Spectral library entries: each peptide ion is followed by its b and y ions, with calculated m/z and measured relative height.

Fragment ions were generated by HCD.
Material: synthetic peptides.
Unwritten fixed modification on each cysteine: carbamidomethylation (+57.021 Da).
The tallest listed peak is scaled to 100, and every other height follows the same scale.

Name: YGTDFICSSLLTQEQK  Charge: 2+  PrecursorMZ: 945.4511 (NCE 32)
1) [147.113, 5] y1
2) [221.092, 24] b2
3) [275.171, 13] y2
4) [322.140, 11] b3
5) [404.214, 13] y3
6) [437.167, 28] b4
7) [532.273, 23] y4
8) [584.235, 20] b5
9) [597.295, 2] y10²⁺
10) [633.320, 64] y5
11) [697.319, 7] b6
12) [746.404, 34] y6
13) [859.488, 18] y7
14) [946.520, 25] y8
15) [1033.552, 43] y9
16) [1193.583, 100] y10
17) [1306.667, 37] y11
18) [1453.736, 13] y12
19) [1568.762, 5] y13

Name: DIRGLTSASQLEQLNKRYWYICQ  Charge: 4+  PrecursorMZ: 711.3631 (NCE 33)
1) [147.076, 100] y1
2) [229.118, 5] b2
3) [307.107, 68] y2
4) [328.690, 2] b6²⁺
5) [372.206, 4] b7²⁺
6) [385.219, 5] b3
7) [407.725, 7] b8²⁺
8) [420.191, 3] y3
9) [442.241, 11] b4
10) [451.241, 9] b9²⁺
11) [515.270, 6] b10²⁺
12) [555.325, 10] b5
13) [571.812, 7] b11²⁺
14) [636.333, 4] b12²⁺
15) [637.685, 2] b17³⁺
16) [656.373, 11] b6
17) [692.039, 2] b18³⁺
18) [700.362, 3] b13²⁺
19) [743.405, 15] b7
20) [754.066, 2] b19³⁺
21) [756.904, 2] b14²⁺
22) [808.420, 8] b20³⁺
23) [814.442, 21] b8
24) [846.115, 7] b21³⁺
25) [850.914, 5] y12²⁺
26) [899.459, 5] b22³⁺
27) [901.474, 9] b9
28) [907.456, 7] y13²⁺
29) [956.024, 2] b17²⁺
30) [971.486, 2] y14²⁺
31) [1015.002, 4] y15²⁺
32) [1029.532, 14] b10
33) [1037.556, 1] b18²⁺
34) [1050.520, 1] y16²⁺
35) [1142.616, 4] b11
36) [1212.127, 2] b20²⁺
37) [1271.659, 3] b12

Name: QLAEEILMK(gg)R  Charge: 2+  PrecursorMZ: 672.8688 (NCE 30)
1) [175.119, 18] y1
2) [242.150, 35] b2
3) [313.187, 18] b3
4) [417.257, 21] y2
5) [442.230, 4] b4
6) [548.297, 48] y3
7) [552.297, 4] y8²⁺
8) [571.272, 6] b5
9) [661.381, 93] y4
10) [774.465, 59] y5
11) [903.508, 59] y6
12) [1032.551, 48] y7
13) [1103.588, 100] y8
14) [1216.672, 6] y9

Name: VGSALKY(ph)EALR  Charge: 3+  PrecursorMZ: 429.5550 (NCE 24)
1) [157.097, 6] b2
2) [175.119, 3] y1
3) [288.203, 2] y2
4) [359.240, 2] y3
5) [430.207, 6] y6²⁺
6) [486.749, 11] y7²⁺
7) [522.268, 7] y8²⁺
8) [556.773, 2] b10²⁺
9) [565.784, 32] y9²⁺
10) [594.295, 100] y10²⁺
11) [731.312, 5] y5
12) [859.407, 3] y6